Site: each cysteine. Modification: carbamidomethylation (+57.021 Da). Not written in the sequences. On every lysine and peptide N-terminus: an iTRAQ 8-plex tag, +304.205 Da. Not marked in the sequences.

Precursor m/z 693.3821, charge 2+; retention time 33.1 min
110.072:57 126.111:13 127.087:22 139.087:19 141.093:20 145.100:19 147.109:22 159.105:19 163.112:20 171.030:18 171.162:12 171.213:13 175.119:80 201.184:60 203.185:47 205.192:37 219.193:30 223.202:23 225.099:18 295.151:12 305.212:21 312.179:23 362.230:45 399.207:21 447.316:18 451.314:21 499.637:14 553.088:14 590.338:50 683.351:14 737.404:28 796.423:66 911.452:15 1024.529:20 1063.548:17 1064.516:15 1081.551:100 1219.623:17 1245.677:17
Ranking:
  GLDFLHSHR (high, 99%)
Calculated mass: 1384.7518 Da
Intensity explained: 42%
Backbone bonds with an ion: 7 of 8
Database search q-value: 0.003
Ions assigned:
110.072 57 H immonium
126.111 13 n/a
127.087 22 n/a
139.087 19 n/a
141.093 20 n/a
145.100 19 n/a
147.109 22 n/a
159.105 19 n/a
163.112 20 n/a
171.030 18 n/a
171.162 12 n/a
171.213 13 n/a
175.119 80 y1
201.184 60 n/a
203.185 47 n/a
205.192 37 n/a
219.193 30 n/a
223.202 23 n/a
225.099 18 n/a
295.151 12 y2-NH3
305.212 21 intact tag
312.179 23 y2
362.230 45 b1
399.207 21 y3
447.316 18 a2
451.314 21 n/a
499.637 14 n/a
553.088 14 n/a
590.338 50 b3
683.351 14 n/a
737.404 28 b4
796.423 66 y6
911.452 15 y7
1024.529 20 y8
1063.548 17 n/a
1064.516 15 n/a
1081.551 100 n/a
1219.623 17 n/a
1245.677 17 n/a

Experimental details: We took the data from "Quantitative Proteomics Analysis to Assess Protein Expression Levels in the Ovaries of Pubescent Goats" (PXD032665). Species sampled: Capra hircus. Sample details: strain: Anhui white goat; material: ovary; itraq mix: prepubertal and pubertal ovaries. The peptides come from proteins digested with trypsin. These spectra were measured on Q Exactive HF.